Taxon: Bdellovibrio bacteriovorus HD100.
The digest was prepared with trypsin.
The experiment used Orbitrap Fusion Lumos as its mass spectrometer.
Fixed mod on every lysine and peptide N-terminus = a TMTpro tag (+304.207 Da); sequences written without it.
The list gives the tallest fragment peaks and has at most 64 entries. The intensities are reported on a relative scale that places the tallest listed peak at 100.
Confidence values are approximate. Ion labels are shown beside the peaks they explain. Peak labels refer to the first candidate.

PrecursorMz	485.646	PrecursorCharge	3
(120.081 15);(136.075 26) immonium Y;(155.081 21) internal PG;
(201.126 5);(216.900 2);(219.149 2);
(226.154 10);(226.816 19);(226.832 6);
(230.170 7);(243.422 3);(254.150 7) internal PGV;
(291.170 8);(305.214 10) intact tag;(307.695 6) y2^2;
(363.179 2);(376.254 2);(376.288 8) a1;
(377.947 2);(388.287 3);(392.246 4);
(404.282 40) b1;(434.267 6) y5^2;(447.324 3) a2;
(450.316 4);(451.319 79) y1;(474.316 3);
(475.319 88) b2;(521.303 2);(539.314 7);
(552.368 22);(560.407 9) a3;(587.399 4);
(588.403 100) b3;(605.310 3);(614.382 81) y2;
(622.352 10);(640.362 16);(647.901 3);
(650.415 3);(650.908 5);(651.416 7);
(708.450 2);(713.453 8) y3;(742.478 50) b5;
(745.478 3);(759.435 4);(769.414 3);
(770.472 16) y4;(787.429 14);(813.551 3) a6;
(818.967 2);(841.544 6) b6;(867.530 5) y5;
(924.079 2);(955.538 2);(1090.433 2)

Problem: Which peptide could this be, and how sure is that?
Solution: VALPGVYK (prob. 0.99)